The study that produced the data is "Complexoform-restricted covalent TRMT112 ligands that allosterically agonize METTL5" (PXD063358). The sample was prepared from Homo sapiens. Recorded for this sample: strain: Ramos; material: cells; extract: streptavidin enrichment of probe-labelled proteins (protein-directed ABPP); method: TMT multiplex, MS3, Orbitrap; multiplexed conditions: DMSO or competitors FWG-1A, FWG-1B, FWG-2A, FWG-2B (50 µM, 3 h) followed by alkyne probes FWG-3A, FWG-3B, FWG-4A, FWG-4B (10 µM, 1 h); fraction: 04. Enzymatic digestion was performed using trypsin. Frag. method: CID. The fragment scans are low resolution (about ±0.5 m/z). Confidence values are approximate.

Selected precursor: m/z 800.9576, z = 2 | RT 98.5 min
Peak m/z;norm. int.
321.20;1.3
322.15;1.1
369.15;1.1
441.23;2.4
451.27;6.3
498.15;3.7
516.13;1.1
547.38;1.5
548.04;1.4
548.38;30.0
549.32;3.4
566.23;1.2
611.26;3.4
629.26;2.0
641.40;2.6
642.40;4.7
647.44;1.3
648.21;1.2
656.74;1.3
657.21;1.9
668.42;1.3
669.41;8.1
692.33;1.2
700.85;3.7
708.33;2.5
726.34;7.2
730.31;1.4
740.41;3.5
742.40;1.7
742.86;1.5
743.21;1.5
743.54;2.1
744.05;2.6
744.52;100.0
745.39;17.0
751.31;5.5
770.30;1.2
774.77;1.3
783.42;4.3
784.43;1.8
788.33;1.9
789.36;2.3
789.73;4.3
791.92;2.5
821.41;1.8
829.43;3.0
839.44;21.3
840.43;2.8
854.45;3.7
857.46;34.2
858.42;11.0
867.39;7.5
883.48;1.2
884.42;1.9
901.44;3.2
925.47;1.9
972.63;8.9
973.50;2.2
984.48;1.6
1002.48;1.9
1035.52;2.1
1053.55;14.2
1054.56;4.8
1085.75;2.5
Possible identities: {"EGSIEIDIPVPK[TMTpro]": "secure"}
Chemical formula: C66[13C]7H122N14[15N]2O23 | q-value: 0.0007 | Taxon: Homo sapiens | Residues whose order the peaks leave open: E1-E5, D7-I8, P9-V10
Peak annotations: y1 (451.27), b5-18 (498.15), y2 (548.38), y2 isotope (549.32), b6-18 (611.26), b7-18 (726.34), y4 (744.52), y4 isotope (745.39), precursor-18^2+ (791.92), a8 (829.43), b8-18 (839.44), b8-18 isotope (840.43), b8 (857.46), b8 isotope (858.42), y6 (972.63), y6 isotope (973.50), b10-18 (1035.52), b10 (1053.55), b10 isotope (1054.56), y7 (1085.75)